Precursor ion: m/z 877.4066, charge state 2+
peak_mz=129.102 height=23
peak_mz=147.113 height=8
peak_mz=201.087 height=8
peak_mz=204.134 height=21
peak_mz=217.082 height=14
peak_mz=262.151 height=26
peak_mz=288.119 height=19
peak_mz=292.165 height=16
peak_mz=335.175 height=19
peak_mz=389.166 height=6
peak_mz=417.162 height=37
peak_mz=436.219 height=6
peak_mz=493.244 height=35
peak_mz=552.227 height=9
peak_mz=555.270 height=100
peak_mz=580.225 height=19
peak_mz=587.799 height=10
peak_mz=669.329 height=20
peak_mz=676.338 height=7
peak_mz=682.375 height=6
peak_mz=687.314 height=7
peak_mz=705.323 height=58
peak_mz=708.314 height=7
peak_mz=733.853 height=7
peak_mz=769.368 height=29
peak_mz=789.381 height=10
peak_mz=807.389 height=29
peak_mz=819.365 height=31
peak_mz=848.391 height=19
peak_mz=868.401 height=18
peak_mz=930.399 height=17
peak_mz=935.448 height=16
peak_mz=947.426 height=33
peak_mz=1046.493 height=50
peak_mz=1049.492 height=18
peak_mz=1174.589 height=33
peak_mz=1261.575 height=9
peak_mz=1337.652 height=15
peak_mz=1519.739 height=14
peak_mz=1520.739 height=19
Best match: TDAEYKVQNPDGTMGK
Match probability: 99%
Modifications: none; Chemical formula: C73H116N20O28S; Mass error: -0.1 ppm; Source protein: NADH dehydrogenase (Quinone) (Amuc_1612, B2ULY8); Residues whose order the peaks leave open: T1-D2, P10-D11
Interpreted peaks:
| m/z | ion |
|---|---|
| 147.11 | y1 |
| 204.13 | y2 |
| 335.18 | y3 |
| 436.22 | y4 |
| 493.24 | y5 |
| 705.32 | y7 |
| 819.37 | y8 |
| 947.43 | y9 |
| 1046.49 | y10 |
| 1174.59 | y11 |
| 587.80 | y11 2+ |
| 1337.65 | y12 |
| 669.33 | y12 2+ |
| 733.85 | y13 2+ |
| 769.37 | y14 2+ |
| 217.08 | b2 |
| 288.12 | b3 |
| 417.16 | b4 |
| 580.23 | b5 |
| 708.31 | b6 |
| 807.39 | b7 |
| 935.45 | b8 |
| 1049.49 | b9 |
| 1261.58 | b11 |
| 129.10 | y1-H2O |
| 687.31 | y7-H2O |
| 930.40 | y9-NH3 |
| 789.38 | b7-H2O |
| 389.17 | a4 |
| 552.23 | a5 |
| 868.40 | parent-H2O 2+ |
| 201.09 | internal AE |
| 292.17 | internal YK |

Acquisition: Sample source (organism): Akkermansia muciniphila ATCC BAA-835. Experimental condition: strain: MucT (ATCC BAA-835); material: cells; medium: basal medium; treatment: vehicle control; time: 12 h. Proteins were cut into peptides with trypsin. The mass spectrometer used was Orbitrap Exploris 480, with HCD as the fragmentation method.